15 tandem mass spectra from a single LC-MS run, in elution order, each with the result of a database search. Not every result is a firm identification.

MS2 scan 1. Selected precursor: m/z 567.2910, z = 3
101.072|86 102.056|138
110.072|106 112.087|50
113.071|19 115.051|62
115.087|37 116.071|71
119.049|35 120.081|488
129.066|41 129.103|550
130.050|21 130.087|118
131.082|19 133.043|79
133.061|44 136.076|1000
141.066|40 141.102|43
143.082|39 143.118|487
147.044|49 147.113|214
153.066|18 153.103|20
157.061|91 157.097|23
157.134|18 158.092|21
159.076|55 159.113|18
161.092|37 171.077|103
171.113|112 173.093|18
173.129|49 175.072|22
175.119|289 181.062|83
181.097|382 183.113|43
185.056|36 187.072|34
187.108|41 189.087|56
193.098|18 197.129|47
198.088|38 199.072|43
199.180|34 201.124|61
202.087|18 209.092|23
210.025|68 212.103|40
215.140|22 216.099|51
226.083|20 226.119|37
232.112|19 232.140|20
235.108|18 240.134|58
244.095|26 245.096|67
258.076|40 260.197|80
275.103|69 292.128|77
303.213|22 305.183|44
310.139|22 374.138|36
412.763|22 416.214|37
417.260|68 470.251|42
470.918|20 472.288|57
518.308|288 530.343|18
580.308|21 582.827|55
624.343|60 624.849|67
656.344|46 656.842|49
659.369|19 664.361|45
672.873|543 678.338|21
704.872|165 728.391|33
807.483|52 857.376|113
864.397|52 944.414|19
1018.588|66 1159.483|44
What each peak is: 101.07 (Q immonium), 102.06 (E immonium), 112.09 (R-NH3 immonium), 136.08 (Y immonium), 158.09 (y1-NH3), 175.12 (y1), 275.10 (b2-NH3), 292.13 (b2), 374.14 (internal PM(+15.99)E), 412.76 (y7++), 470.25 (y12+++), 472.29 (y4), 518.31 (y9++), 582.83 (y10++), 624.34 (y11-CH4SO++), 624.85 (y11-CH4SO++ M+1), 656.34 (y11++), 656.84 (y11++ M+1), 672.87 (y12-CH4SO++), 704.87 (y12++), 807.48 (y7-NH3), 1018.59 (y9-NH3)
Sequence: YQPM(+15.99)EPNPRVPLSR
Est. probability: 99%

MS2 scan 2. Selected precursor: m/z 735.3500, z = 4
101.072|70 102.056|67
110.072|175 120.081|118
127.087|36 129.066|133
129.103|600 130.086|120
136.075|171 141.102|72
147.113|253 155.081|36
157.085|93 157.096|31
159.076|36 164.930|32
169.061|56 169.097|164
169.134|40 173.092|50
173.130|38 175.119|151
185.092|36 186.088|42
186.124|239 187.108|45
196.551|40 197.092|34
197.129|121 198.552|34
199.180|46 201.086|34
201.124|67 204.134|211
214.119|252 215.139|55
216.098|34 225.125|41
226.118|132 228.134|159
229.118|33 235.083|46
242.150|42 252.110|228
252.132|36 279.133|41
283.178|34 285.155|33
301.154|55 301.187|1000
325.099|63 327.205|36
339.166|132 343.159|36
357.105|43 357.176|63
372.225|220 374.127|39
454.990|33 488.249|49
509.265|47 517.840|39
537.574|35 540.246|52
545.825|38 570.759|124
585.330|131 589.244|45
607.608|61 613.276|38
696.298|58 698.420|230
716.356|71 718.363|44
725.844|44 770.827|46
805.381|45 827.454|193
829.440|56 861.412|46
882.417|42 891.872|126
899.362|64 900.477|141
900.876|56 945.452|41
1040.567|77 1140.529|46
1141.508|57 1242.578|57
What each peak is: 101.07 (Q immonium), 102.06 (E immonium), 110.07 (H immonium), 129.10 (y1-H2O), 130.09 (y1-NH3), 147.11 (y1), 186.12 (y2-H2O), 187.11 (y2-NH3), 204.13 (y2), 226.12 (internal APG), 283.18 (y3-H2O), 285.16 (internal NVA), 301.19 (y3), 327.21 (internal INV), 339.17 (internal EIN-H2O), 343.16 (internal NVE), 357.18 (internal EIN), 372.23 (y4), 570.76 (b9++), 585.33 (y6), 698.42 (y7), 827.45 (y8), 891.87 (b16-NH3++), 899.36 (b7), 1040.57 (y10), 1140.53 (b9)
Sequence: (+43.01)-NHKEEMSQLTGQNSGDVNVEINVAPGK
Est. probability: 85%

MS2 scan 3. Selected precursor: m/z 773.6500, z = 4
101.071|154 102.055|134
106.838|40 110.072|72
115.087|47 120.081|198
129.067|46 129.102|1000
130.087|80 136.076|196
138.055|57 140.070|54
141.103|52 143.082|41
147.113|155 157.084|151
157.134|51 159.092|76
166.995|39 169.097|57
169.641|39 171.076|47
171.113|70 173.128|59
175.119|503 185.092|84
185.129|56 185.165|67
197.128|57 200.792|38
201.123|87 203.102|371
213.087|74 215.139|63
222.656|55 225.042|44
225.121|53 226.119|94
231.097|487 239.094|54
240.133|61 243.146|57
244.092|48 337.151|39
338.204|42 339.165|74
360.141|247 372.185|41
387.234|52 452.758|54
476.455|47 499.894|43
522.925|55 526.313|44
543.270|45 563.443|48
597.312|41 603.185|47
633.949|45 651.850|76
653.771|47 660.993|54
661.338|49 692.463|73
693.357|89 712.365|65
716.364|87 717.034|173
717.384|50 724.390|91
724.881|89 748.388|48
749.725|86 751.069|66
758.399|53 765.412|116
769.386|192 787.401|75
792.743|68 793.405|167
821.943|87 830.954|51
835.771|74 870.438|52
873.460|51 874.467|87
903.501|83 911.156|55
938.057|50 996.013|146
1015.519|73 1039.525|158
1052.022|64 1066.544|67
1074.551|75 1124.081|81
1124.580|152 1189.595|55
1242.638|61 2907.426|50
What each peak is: 102.06 (E immonium), 175.12 (y1), 203.10 (a2), 213.09 (b2-H2O), 222.66 (y3++), 231.10 (b2), 360.14 (b3), 387.23 (y6++), 597.31 (y15+++), 651.85 (y11-NH3++), 693.36 (y18+++), 716.36 (y12-NH3++), 717.03 (y19+++), 724.88 (y12++), 748.39 (y26++++), 765.41 (y13-H2O++), 769.39 (prec-NH3++++), 821.94 (y14-H2O++), 830.95 (y14++), 835.77 (y22+++), 996.01 (y17++), 1039.53 (y18++), 1052.02 (b19++), 1066.54 (y19-NH3++), 1124.58 (y20++)
Sequence: TEELNKEVASNSELVQ(+0.98)SSRSEVTELRR
Est. probability: 85%

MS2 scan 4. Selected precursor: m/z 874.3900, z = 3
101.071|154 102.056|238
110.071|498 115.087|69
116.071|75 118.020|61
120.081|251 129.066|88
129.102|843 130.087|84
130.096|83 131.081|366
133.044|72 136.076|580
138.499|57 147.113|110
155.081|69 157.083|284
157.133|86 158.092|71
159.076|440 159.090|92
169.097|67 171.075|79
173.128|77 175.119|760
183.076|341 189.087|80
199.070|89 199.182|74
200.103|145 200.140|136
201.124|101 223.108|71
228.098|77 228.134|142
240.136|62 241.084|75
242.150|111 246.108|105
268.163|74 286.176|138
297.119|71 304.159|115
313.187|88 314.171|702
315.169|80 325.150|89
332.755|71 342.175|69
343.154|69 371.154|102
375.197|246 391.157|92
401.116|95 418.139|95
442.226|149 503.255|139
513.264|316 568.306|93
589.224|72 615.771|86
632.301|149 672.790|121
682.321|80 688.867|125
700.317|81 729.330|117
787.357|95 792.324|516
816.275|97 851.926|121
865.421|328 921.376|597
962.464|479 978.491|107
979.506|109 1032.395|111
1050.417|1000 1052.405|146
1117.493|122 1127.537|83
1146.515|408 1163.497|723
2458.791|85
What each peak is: 101.07 (Q immonium), 102.06 (E immonium), 131.08 (a2), 133.04 (C(cam) immonium), 136.08 (Y immonium), 158.09 (y1-NH3), 159.08 (b2), 175.12 (y1), 200.10 (internal QA), 200.14 (internal NL-CO), 228.10 (b3-H2O), 228.13 (internal NL), 246.11 (b3), 304.16 (y2), 342.18 (internal NNL), 375.20 (y3), 391.16 (b4-H2O), 418.14 (internal C(+57.02)EQ), 503.26 (y4), 615.77 (b11++), 632.30 (y5), 672.79 (b12++), 682.32 (b6-H2O), 700.32 (b6), 729.33 (b13++), 787.36 (b7), 792.32 (y6), 921.38 (y7), 1032.40 (y8-H2O), 1050.42 (y8), 1163.50 (y9)
Sequence: SASYKYSEEANNLIEEC(+57.02)EQAER picked at isotope +1
Est. probability: 90%

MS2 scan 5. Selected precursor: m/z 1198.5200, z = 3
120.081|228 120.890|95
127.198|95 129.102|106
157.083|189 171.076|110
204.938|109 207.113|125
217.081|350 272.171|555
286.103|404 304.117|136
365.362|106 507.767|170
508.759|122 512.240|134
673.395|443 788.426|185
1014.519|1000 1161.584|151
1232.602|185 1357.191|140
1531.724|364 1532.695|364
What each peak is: 120.08 (F immonium), 217.08 (b2), 272.17 (y2), 286.10 (b3-H2O), 304.12 (b3), 507.77 (y9++), 673.40 (y6), 788.43 (y7), 1014.52 (y9), 1161.58 (y10), 1531.72 (y14)
Sequence: TDSFSSMTSDSDTTSPTGQQPSDAFPEDSSKVPR picked at isotope +1
Est. probability: 50%
Not ruled out: TDSFSSMTSDSDTTSPTGQ(+0.98)QPSDAFPEDSSKVPR (5%); TDSFSSMTSDSDTTSPTGQQ(+0.98)PSDAFPEDSSKVPR (5%)

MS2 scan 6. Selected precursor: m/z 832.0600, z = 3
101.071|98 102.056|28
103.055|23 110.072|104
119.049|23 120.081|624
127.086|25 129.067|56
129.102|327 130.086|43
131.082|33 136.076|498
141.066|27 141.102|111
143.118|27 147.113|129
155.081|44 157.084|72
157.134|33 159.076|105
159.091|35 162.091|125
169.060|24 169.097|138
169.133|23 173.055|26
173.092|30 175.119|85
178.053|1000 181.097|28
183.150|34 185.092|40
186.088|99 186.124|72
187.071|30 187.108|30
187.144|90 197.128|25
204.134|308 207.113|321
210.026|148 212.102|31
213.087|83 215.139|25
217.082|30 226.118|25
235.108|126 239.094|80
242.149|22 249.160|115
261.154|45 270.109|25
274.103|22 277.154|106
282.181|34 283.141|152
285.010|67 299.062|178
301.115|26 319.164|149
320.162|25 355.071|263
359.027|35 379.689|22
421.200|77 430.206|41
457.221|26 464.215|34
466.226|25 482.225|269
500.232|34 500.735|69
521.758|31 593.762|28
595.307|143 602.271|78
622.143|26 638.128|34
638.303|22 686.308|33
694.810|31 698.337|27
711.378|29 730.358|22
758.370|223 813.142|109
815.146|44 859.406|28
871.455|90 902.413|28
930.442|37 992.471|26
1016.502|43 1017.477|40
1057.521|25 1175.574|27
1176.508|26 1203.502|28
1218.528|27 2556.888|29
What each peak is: 101.07 (Q immonium), 120.08 (F immonium), 129.10 (y1-H2O), 130.09 (y1-NH3), 136.08 (Y immonium), 147.11 (y1), 186.12 (y2-H2O), 187.11 (y2-NH3), 204.13 (y2), 207.11 (a2), 235.11 (b2), 270.11 (internal PDG), 274.10 (internal SAD), 301.12 (internal DGQ), 319.16 (y3), 320.16 (internal FAT), 379.69 (y6++), 464.22 (y4-H2O), 482.23 (y4), 595.31 (y5), 758.37 (y6), 859.41 (b17-H2O++), 871.46 (y7)
Sequence: FSPDGNRFATASADGQIYIYDGK picked at isotope +1
Est. probability: 50%
Not ruled out: FSPDGNRFATASADGQ(+0.98)IYIYDGK (35%)
A deamidated peptide is hard to tell from a heavier isotope of the unmodified one.

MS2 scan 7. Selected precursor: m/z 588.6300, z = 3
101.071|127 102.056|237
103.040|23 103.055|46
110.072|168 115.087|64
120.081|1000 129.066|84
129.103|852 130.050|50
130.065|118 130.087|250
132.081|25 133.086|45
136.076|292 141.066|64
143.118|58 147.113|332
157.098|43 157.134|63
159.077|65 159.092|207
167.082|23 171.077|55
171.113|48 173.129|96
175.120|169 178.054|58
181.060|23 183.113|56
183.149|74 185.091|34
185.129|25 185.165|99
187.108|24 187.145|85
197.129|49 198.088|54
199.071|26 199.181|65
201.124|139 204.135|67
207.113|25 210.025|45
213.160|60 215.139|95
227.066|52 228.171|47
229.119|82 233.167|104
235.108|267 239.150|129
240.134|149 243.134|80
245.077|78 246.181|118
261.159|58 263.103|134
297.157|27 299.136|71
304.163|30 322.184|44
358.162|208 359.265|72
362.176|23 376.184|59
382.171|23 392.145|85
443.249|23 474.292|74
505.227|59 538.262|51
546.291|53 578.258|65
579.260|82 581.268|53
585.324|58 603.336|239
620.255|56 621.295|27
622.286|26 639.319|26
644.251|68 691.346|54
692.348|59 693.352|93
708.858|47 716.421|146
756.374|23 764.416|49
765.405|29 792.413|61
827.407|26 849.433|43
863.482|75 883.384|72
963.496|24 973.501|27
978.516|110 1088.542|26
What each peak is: 101.07 (a1), 102.06 (E immonium), 120.08 (F immonium), 129.10 (y1-H2O), 130.09 (y1-NH3), 147.11 (y1), 228.17 (y2-H2O), 239.15 (b2-H2O), 240.13 (b2-NH3), 246.18 (y2), 358.16 (internal IED), 359.27 (y3), 376.18 (internal DFI), 392.15 (internal EDF), 474.29 (y4), 505.23 (internal EDFI), 538.26 (b5-H2O), 581.27 (b10++), 585.32 (y5-H2O), 603.34 (y5), 716.42 (y6), 863.48 (y7), 883.38 (b8-H2O), 978.52 (y8)
Sequence: QKPSN(+0.98)TEDFIEDIVK
Est. probability: 65%
Not ruled out: Q(+0.98)KPSNTEDFIEDIVK (30%)
The peaks do not settle the modification site.

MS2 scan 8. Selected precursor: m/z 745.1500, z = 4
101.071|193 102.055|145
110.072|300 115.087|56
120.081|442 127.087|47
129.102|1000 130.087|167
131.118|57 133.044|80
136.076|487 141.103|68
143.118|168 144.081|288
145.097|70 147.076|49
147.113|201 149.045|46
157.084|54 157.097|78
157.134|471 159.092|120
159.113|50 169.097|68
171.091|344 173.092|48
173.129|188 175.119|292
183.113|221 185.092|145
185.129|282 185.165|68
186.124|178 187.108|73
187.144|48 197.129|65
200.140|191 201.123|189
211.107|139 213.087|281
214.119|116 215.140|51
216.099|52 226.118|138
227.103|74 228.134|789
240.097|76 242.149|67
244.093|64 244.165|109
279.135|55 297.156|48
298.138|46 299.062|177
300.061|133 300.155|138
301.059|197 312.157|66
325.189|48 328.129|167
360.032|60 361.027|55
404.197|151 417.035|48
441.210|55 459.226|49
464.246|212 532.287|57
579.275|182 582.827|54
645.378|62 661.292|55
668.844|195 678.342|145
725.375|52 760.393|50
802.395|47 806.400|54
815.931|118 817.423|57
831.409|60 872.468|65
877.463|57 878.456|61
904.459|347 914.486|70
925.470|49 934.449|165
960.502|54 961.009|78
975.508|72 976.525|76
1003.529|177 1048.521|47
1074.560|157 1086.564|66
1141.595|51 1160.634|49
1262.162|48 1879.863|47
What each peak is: 101.07 (Q immonium), 129.10 (y1-H2O), 130.09 (y1-NH3), 133.04 (C(cam) immonium), 147.11 (y1), 200.14 (a2), 211.11 (b2-NH3), 228.13 (b2), 244.17 (y2), 404.20 (y3), 532.29 (y4), 645.38 (y5), 760.39 (y6), 817.42 (y7), 904.46 (y8), 1003.53 (y9), 1074.56 (y10), 1262.16 (y24++)
Sequence: LNVGAPDVTLRGPSLQGDLAVSGDIKC(+57.02)PK
Est. probability: 90%

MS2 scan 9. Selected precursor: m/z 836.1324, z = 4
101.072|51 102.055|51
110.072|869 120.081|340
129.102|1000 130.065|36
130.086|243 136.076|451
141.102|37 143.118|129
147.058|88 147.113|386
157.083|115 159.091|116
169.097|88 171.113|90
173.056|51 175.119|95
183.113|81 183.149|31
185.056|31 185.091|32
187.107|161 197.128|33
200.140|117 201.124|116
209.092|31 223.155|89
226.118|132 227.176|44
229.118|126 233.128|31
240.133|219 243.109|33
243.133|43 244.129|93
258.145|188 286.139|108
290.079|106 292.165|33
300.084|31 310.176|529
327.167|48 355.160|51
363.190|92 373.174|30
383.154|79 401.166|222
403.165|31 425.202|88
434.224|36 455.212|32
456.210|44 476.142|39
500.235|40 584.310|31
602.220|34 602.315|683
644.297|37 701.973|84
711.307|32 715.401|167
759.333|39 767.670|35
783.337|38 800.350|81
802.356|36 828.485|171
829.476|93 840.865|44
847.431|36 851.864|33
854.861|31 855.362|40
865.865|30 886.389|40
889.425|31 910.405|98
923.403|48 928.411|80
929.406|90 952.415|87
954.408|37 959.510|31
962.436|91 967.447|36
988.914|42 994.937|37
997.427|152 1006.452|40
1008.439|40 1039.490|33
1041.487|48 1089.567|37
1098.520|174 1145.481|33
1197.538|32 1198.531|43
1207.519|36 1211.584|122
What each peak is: 101.07 (Q immonium), 110.07 (H immonium), 120.08 (F immonium), 129.10 (y1-H2O), 130.09 (y1-NH3), 136.08 (Y immonium), 143.12 (internal GI-CO), 147.11 (y1), 159.09 (W immonium), 171.11 (internal GI), 173.06 (b2), 201.12 (internal ID-CO), 229.12 (internal ID), 243.11 (internal QN), 244.13 (internal DK), 258.15 (a3), 286.14 (b3), 292.17 (y2-H2O), 310.18 (y2), 383.15 (b4-H2O), 401.17 (b4), 425.20 (y3), 500.24 (b5), 767.67 (b19+++), 800.35 (y6), 910.41 (y7-H2O), 928.41 (y7), 929.41 (y7 M+1), 988.91 (b16-NH3++), 997.43 (b16++), 1098.52 (y9), 1207.52 (b10)
Sequence: N(+0.98)GIDVDKWDYFARDC(+57.02)HHLGIQNNFDYK
Est. probability: 99%

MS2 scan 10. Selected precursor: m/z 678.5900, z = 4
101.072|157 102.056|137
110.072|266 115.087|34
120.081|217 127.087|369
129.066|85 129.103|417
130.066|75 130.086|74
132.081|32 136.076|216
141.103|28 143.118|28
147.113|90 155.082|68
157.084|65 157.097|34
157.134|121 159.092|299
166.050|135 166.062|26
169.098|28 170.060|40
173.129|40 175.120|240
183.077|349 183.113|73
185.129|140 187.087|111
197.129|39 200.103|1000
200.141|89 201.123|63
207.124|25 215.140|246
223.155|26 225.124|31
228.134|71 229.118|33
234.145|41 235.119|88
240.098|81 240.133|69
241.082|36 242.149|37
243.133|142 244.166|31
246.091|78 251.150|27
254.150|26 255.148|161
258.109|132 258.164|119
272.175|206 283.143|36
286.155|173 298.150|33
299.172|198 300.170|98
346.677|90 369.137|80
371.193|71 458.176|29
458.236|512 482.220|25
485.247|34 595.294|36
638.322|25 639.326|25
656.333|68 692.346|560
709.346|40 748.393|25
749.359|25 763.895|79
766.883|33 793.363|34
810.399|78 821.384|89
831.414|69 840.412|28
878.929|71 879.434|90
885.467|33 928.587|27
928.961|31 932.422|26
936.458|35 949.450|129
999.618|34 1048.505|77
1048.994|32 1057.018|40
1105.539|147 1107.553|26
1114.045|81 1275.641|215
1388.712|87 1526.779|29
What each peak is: 101.07 (Q immonium), 102.06 (E immonium), 110.07 (H immonium), 127.09 (internal PG-CO), 129.10 (internal GV-CO), 155.08 (internal PG), 157.10 (internal GV), 159.09 (W immonium), 175.12 (y1), 183.08 (b2-NH3), 200.10 (b2), 201.12 (internal Q(+0.98)V-CO), 207.12 (internal PH-CO), 215.14 (internal LE-CO), 223.16 (internal HL-CO), 225.12 (internal LE-H2O), 228.13 (internal QV), 229.12 (internal Q(+0.98)V), 235.12 (internal PH), 240.10 (internal QE-H2O), 243.13 (internal LE), 251.15 (internal HL), 258.11 (internal QE), 272.18 (internal WL-CO), 286.16 (y2-H2O), 298.15 (y5++), 299.17 (b3), 300.17 (internal WL), 346.68 (y6++), 458.24 (y4), 482.22 (internal C(+57.02)AHL), 485.25 (b4), 595.29 (y5), 638.32 (y12++), 692.35 (y6), 821.38 (y7), 878.93 (y16++), 879.43 (y16++ M+1), 932.42 (y8-NH3), 949.45 (y8), 1048.51 (y9), 1048.99 (y19-NH3++), 1105.54 (y10), 1114.05 (y20++), 1275.64 (y12), 1388.71 (y13)
Sequence: AQVWLEQ(+0.98)VC(+57.02)AHLGLGVQEPHPGER
Est. probability: 90%
Not ruled out: AQVWLEQVC(+57.02)AHLGLGVQEPHPGER picked at isotope +1 (10%)
A deamidated peptide is hard to tell from a heavier isotope of the unmodified one.

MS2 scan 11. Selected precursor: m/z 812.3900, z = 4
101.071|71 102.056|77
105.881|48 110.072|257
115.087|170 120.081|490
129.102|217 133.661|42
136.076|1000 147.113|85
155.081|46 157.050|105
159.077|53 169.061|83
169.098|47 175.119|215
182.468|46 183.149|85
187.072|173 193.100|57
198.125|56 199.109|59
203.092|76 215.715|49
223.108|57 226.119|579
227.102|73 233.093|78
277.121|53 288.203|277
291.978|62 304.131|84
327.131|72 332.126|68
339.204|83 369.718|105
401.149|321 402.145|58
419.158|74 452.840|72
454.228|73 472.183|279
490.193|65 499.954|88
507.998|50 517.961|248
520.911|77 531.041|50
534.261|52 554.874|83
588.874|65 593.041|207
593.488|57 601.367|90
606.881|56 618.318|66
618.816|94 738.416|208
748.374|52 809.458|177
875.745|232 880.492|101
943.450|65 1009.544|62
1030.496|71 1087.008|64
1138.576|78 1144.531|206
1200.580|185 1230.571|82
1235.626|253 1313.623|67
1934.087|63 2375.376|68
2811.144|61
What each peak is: 101.07 (Q immonium), 102.06 (a1), 110.07 (H immonium), 120.08 (F immonium), 136.08 (Y immonium), 159.08 (a2), 169.06 (b2-H2O), 175.12 (y1), 187.07 (b2), 198.13 (internal PQ-CO), 199.11 (internal PE-CO), 226.12 (internal PQ), 227.10 (internal PE), 288.20 (y2), 332.13 (b3-H2O), 339.20 (internal LPQ), 369.72 (y6++), 419.16 (b4-H2O), 454.23 (internal PQLD), 490.19 (b5-H2O), 601.37 (y5), 618.32 (y11++), 618.82 (y11++ M+1), 738.42 (y6), 809.46 (y7), 875.75 (y22+++), 880.49 (y8), 1009.54 (y9), 1138.58 (y10), 1200.58 (y20++), 1235.63 (y11)
Sequence: EGYSALPQLDIERFC(+57.02)AC(+57.02)PEEAAHALELR picked at isotope +1
Est. probability: 85%
Not ruled out: EGYSALPQ(+0.98)LDIERFC(+57.02)AC(+57.02)PEEAAHALELR (5%)
A deamidated peptide is hard to tell from a heavier isotope of the unmodified one.

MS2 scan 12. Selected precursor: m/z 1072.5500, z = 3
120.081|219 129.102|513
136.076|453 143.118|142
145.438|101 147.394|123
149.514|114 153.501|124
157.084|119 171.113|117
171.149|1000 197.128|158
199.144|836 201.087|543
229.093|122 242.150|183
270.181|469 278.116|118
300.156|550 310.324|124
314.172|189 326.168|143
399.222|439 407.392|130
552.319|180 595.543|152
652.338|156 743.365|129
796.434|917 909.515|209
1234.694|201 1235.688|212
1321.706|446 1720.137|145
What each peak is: 120.08 (F immonium), 129.10 (y1-H2O), 136.08 (Y immonium), 143.12 (internal VA-CO), 171.11 (internal VA), 171.15 (a2), 197.13 (internal PV), 199.14 (b2), 201.09 (internal AE), 229.09 (internal NN), 242.15 (internal LQ), 270.18 (b3), 300.16 (internal VAE), 314.17 (internal AEL), 326.17 (internal PVE), 399.22 (b4), 552.32 (y5), 796.43 (y7), 909.52 (y8), 1234.69 (y11), 1235.69 (y11 M+1), 1321.71 (y12)
Sequence: VVAELQAGTC(+57.02)FINNYNVSPVELPFGGYKK picked at isotope +1
Est. probability: 85%

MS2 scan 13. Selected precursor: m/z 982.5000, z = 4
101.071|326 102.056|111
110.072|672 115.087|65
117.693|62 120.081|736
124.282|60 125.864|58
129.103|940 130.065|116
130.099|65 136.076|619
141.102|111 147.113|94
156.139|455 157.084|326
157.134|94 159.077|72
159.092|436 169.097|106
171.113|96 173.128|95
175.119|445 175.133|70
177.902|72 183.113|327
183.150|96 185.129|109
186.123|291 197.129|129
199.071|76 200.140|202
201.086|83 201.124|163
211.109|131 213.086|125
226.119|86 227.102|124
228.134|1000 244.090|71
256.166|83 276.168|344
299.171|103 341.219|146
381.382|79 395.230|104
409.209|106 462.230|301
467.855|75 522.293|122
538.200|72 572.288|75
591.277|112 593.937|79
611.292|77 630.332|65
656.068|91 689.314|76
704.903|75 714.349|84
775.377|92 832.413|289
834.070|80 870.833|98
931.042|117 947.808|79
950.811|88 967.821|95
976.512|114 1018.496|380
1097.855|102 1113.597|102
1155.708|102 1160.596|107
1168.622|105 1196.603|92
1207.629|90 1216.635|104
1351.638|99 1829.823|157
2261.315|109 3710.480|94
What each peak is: 101.07 (Q immonium), 102.06 (E immonium), 110.07 (H immonium), 120.08 (F immonium), 136.08 (Y immonium), 141.10 (internal PA-CO), 157.13 (internal LA-CO), 159.09 (W immonium), 169.10 (internal PA), 175.12 (y1), 185.13 (internal LA), 200.14 (a2), 211.11 (b2-NH3), 227.10 (internal PE), 228.13 (b2), 276.17 (y2), 299.17 (internal NLA), 341.22 (b3), 395.23 (b4-NH3), 462.23 (y4), 591.28 (y5), 832.41 (y8), 1018.50 (y9), 1829.82 (y16)
Sequence: LNLAFIANLFN(+0.98)RYPALHKPENQDIDWGALEGETR
Est. probability: 40%
Not ruled out: LNLAFIAN(+0.98)LFNRYPALHKPENQDIDWGALEGETR (40%)
The peaks do not settle the modification site.

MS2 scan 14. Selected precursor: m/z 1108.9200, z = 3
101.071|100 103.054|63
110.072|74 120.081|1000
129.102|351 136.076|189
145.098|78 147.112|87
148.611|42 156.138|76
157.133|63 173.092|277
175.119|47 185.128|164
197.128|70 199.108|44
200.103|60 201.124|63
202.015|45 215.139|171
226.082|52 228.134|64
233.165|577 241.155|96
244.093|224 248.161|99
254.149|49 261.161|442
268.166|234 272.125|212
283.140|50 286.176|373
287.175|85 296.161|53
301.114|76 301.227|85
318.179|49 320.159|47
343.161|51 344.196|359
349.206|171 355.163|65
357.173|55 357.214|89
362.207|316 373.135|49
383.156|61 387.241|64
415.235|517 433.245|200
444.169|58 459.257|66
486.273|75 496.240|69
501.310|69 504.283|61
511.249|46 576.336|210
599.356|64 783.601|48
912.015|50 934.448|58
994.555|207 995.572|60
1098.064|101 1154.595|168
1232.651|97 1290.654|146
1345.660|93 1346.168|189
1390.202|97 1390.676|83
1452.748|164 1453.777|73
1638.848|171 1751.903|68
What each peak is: 101.07 (Q immonium), 120.08 (F immonium), 129.10 (y1-H2O), 136.08 (Y immonium), 145.10 (internal TA-CO), 147.11 (y1), 157.13 (internal AL-CO), 173.09 (internal TA), 185.13 (internal AL), 197.13 (internal LT-H2O), 200.10 (internal AQ), 201.12 (internal LS), 215.14 (internal LT), 228.13 (internal IN), 233.17 (a2), 244.09 (internal QD), 248.16 (y2), 261.16 (b2), 268.17 (internal LTA-H2O), 272.13 (internal DGV), 286.18 (internal LTA), 301.11 (internal QDG), 320.16 (internal VYG), 344.20 (b3-H2O), 349.21 (y3), 357.21 (internal TALA), 362.21 (b3), 373.14 (internal NEE), 415.24 (b4-H2O), 433.25 (b4), 444.17 (internal NEEA), 501.31 (y5-H2O), 576.34 (y6), 599.36 (b6-H2O), 912.02 (y17++), 994.56 (y9), 1098.06 (y20++), 1154.60 (y21++), 1232.65 (y23++), 1345.66 (y25-NH3++), 1346.17 (y25-NH3++ M+1), 1452.75 (y13), 1638.85 (y15)
Sequence: FLTALAQDGVINEEALSVTELDRVYGGLTTK picked at isotope +1
Est. probability: 85%

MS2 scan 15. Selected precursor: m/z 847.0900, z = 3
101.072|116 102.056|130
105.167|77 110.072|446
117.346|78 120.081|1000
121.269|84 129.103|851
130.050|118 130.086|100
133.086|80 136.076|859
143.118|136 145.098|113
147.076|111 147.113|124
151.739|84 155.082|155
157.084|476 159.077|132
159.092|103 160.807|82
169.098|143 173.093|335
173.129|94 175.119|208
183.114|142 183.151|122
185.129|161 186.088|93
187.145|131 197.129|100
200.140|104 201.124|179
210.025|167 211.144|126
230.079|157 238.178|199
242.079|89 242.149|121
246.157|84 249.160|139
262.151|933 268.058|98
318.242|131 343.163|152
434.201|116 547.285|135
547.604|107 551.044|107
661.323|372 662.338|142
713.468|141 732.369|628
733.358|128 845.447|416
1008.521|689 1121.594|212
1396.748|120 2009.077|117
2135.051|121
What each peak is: 136.08 (Y immonium), 175.12 (y1), 242.08 (b3-H2O), 262.15 (y2), 343.16 (internal DNI), 434.20 (y4), 547.29 (y5), 661.32 (y6), 732.37 (y7), 845.45 (y8), 1008.52 (y9), 1121.59 (y10)
Sequence: DGSTATC(+57.02)VLAVDNILYIANLGDSR picked at isotope +1
Est. probability: 90%

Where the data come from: Biological source: Homo sapiens. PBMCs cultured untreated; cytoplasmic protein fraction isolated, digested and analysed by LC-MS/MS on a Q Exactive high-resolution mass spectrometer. Experimental condition: material: peripheral blood mononuclear cells; treatment: untreated control; extract: cytoplasmic proteins; method: LC-MS/MS, Q Exactive. The digestion used trypsin. Fragmented by HCD.